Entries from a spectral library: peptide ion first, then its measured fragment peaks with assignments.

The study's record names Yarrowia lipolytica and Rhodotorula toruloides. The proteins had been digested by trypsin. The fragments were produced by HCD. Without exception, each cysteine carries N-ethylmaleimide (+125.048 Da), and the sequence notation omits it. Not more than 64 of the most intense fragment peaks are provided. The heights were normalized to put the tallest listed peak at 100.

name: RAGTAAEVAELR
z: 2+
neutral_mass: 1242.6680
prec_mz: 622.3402
mzs: [112.0863,131.7126,132.6217,136.0749,143.6762,144.9912,155.5782,155.5939,156.1134,157.1080,158.0923,175.1185,178.3125,251.4063,271.1760,288.2026,366.1304,378.7021,414.2231,587.3523,592.8150,599.8340,600.3290,613.3357,613.8276,629.3363,657.3292,716.3905,756.3987,764.3643,787.4363,807.9434,827.4332,928.4808,939.4451,956.4774,1016.5317,1041.5784,1069.5582,1087.5681,1184.6256]
intensities: [2,2,1,3,2,1,6,4,2,5,3,21,5,2,8,82,3,4,3,13,5,2,8,18,100,3,15,3,6,5,3,4,11,17,5,97,5,5,17,14,9]
ion: ["immonium R-NH3",null,null,null,null,null,null,null,null,"y1-H2O","y1-NH3","y1",null,null,"y2-NH3","y2",null,"b8²⁺","b9²⁺","y5",null,null,null,"precursor-H2O²⁺","precursor-NH3²⁺","a7","b7","y6","b8",null,"y7",null,"b9","a10","b10-NH3","b10","y10",null,"b11","y11",null]
Assignment confidence: almost certain, 99%

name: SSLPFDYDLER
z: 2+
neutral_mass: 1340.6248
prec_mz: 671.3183
mzs: [110.0705,117.1617,117.1707,117.2733,120.0796,120.9044,129.1021,136.0641,136.0747,140.8762,143.1160,147.0754,157.0602,162.6339,172.1074,172.3429,173.1299,175.0698,175.1178,178.3144,178.3303,183.1472,187.1435,199.1803,217.1324,221.1019,242.1483,243.1337,245.1270,265.1167,266.1168,270.1436,293.1134,304.1639,350.1324,360.1533,417.2447,527.7452,527.8385,532.2713,584.2852,638.2499,653.3225,695.3357,718.3793,762.4218,810.3619,820.0229,835.3980,929.4547,957.4305,1019.4847,1049.5267,1054.4825,1054.7439,1065.4761,1111.5397,1112.5388,1113.5470,1127.5050,1167.5665,1178.5747]
intensities: [3,2,2,1,3,1,1,1,18,1,1,3,1,1,1,1,1,5,5,4,2,2,3,2,12,2,2,1,7,3,1,19,2,2,2,6,8,94,2,4,12,2,2,13,2,2,27,3,2,2,26,2,4,100,3,2,3,5,11,2,2,2]
ion: [null,null,null,null,"immonium F",null,null,null,"immonium Y",null,null,"a2","b2-H2O",null,null,null,null,"b2","y1",null,null,null,null,null,"internal PF-CO",null,null,"internal LE","internal PF",null,null,"b3-H2O",null,"y2",null,"internal PFD","y3","y8²⁺",null,"b5","y9²⁺",null,null,"y5",null,null,"b7",null,null,null,"y7",null,null,"y8",null,null,null,null,null,null,"y9",null]
Assignment confidence: almost certain, 99%

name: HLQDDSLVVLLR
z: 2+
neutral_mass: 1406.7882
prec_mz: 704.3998
mzs: [110.0708,120.0802,128.6241,136.0752,138.0658,141.1897,175.1185,176.0935,178.1328,178.3217,186.0878,206.1295,223.1550,242.1499,251.1023,251.1193,251.1498,271.1767,288.1340,288.2025,289.1367,361.1983,379.2084,401.2875,454.7249,458.2026,494.2362,497.2842,500.3568,512.2465,557.2736,559.2296,570.3240,596.3469,599.4241,605.2734,609.2627,635.8702,659.3165,666.4301,668.4332,676.3474,686.8806,695.3966,698.3489,712.5085,768.4818,799.5385,799.6971,809.3820,812.3976,908.4477,911.4778,914.5657,1007.5148,1029.5914,1120.5990,1139.6350,1140.6211,1157.3505,1157.6497,1233.6929,1270.7344,1280.7125]
intensities: [27,2,3,1,2,1,7,1,3,4,1,1,36,2,2,1,62,1,1,2,1,10,4,3,1,2,5,2,3,1,2,1,2,1,4,2,6,3,1,2,1,2,6,22,1,3,2,14,1,2,1,4,1,12,5,26,2,6,8,2,100,2,30,2]
ion: ["immonium H",null,null,null,null,null,"y1",null,null,null,null,null,"a2","internal LQ",null,null,"b2","y2-NH3",null,"y2",null,"b3-H2O","b3","y3","b8²⁺",null,"b4",null,"y4",null,null,null,"y10-H2O²⁺",null,"y5",null,"b5","y11²⁺",null,null,null,null,null,"precursor-H2O²⁺",null,"y6",null,"y7",null,"b7",null,"b8",null,"y8","b9","y9","b10","y10-H2O","y10-NH3",null,"y10","b11","y11",null]
Assignment confidence: almost certain, 99%

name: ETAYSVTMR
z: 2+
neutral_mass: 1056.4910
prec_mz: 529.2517
mzs: [136.0745,136.0866,136.0929,140.0693,145.0959,158.0800,167.0800,173.0905,175.1177,185.0907,195.0751,203.1013,207.1116,213.0856,223.1061,231.0962,233.0909,235.1062,238.1171,251.1012,266.1123,284.1228,288.1518,302.1335,304.1270,306.1581,322.1381,369.6817,378.6879,390.1794,405.2007,407.2056,419.1913,437.2021,447.1861,450.7184,489.2341,506.2742,511.2418,516.2072,519.7816,534.2180,575.2955,587.2776,588.2971,593.3057,615.2767,738.3576,756.3689,758.4023,810.3767,827.4053,928.4524]
intensities: [49,1,1,6,2,2,1,1,5,10,5,9,7,14,2,7,3,2,8,3,5,10,2,5,1,6,1,2,7,2,4,31,9,2,5,3,1,26,3,6,3,5,3,1,2,100,1,2,50,1,1,49,3]
ion: ["immonium Y",null,null,null,"internal TA-CO",null,null,"internal TA","y1",null,null,"a2","internal AY-CO","b2-H2O","internal YS-CO","b2","internal YS-H2O","internal AY",null,"internal YS",null,"b3-H2O","y5-H2O²⁺","b3","internal AYS-H2O","y2","internal AYS","y6-H2O²⁺","y6²⁺","y3-NH3","y7-H2O²⁺","y3","internal SVTM",null,"b4-H2O",null,null,"y4",null,null,null,"b5-H2O","y5-H2O",null,null,"y5",null,"y6-H2O","y6",null,"y7-NH3","y7","y8"]
Assignment confidence: almost certain, 99%

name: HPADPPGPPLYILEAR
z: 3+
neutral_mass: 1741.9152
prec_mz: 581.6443
mzs: [110.0709,120.0797,136.0747,155.0806,175.1177,178.3254,183.1490,211.1424,213.9151,215.1382,235.1177,246.1548,249.1594,252.1335,270.1433,272.1697,277.1550,279.1332,280.2009,284.1231,288.1443,308.1476,308.1951,336.6573,374.2069,375.1981,382.7162,385.1839,403.1706,419.7159,421.1817,424.7046,433.7103,487.7852,488.2820,490.2517,500.2271,518.2361,535.2491,536.3125,537.9979,564.2523,571.7852,601.3658,626.3061,628.3293,644.3166,654.2989,661.8769,672.3088,672.5001,764.4283,769.3531,826.4625,877.5112,961.4931,974.3325,974.5637,979.4966,1041.3997,1071.6124,1128.6353,1142.5559,1255.6527]
intensities: [2,3,12,1,4,5,3,1,1,1,12,12,3,4,2,1,1,5,1,3,3,3,3,9,2,9,2,32,8,1,19,1,15,5,26,8,1,12,4,51,1,1,7,30,2,3,2,21,6,97,2,47,3,2,14,2,3,100,14,2,4,10,7,2]
ion: ["immonium H",null,"immonium Y","internal PG","y1",null,"internal PL-CO","internal PL",null,null,"b2","y2","internal LY-CO","internal PPG",null,null,"internal LY",null,null,"internal PAD","b3-H2O","b6²⁺","internal PPL","b7²⁺","y6-NH3²⁺","y3","y6²⁺","b8²⁺","b4-H2O",null,"b4","b9-H2O²⁺","b9²⁺","y8²⁺","y4","b10²⁺","b5-H2O","b5","internal PADPPG","y9²⁺",null,null,"b11²⁺","y5",null,"b12²⁺","a7","b7-H2O","y12²⁺","b7",null,"y6","b8",null,"y7","b10-H2O",null,"y8","b10",null,"y9","y10","b11","b12"]
Assignment confidence: almost certain, 99%